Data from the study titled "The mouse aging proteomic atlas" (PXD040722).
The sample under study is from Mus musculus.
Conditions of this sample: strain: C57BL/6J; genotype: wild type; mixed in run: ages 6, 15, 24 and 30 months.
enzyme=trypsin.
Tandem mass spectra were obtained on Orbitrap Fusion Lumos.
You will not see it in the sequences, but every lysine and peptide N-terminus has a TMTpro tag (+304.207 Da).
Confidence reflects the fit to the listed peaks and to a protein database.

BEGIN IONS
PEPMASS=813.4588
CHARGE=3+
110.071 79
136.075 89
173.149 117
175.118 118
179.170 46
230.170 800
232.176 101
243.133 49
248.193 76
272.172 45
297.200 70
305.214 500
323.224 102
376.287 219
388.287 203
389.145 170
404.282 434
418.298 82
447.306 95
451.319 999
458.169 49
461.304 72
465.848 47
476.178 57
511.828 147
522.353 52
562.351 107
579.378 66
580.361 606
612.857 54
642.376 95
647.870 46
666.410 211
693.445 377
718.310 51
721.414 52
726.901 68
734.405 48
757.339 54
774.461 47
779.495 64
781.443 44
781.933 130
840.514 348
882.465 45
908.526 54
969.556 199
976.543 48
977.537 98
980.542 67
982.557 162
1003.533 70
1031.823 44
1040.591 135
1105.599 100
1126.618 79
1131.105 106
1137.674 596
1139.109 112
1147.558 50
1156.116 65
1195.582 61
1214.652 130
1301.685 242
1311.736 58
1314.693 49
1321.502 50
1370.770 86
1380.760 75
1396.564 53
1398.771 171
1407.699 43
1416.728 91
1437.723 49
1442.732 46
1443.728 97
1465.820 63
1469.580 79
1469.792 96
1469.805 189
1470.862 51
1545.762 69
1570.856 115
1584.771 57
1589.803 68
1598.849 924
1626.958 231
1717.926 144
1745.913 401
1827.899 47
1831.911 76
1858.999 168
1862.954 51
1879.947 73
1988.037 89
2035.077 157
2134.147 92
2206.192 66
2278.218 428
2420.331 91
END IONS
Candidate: VGKEDSSSAEFLEK
Estimated confidence: 0.99
Modified residues: only the fixed ones | Molecular formula: C89[13C]21H179N19[15N]6O35 | Theoretical neutral mass: 2437.3522 Da | Bond coverage: 13 of 13 | From protein: Sorting nexin-1 (Snx1, Q9WV80) | Location: 224-237 | Residues whose order the peaks leave open: none
Labelled peaks: 243.133 [internal LE], 305.214 [whole tag], 376.287 [a1], 404.282 [b1], 447.306 [b3 2+], 451.319 [y1], 461.304 [b2], 511.828 [b4 2+], 562.351 [y2-H2O], 580.361 [y2], 612.857 [b6 2+], 693.445 [y3], 840.514 [y4], 969.556 [y5], 1040.591 [y6], 1137.674 [b5], 1214.652 [y8], 1301.685 [y9], 1311.736 [b7], 1370.770 [a8], 1380.760 [b8-H2O], 1398.771 [b8], 1416.728 [y10], 1469.805 [b9], 1545.762 [y11], 1570.856 [a10], 1598.849 [b10], 1717.926 [a11], 1745.913 [b11], 1858.999 [b12], 1988.037 [b13], 2035.077 [y13]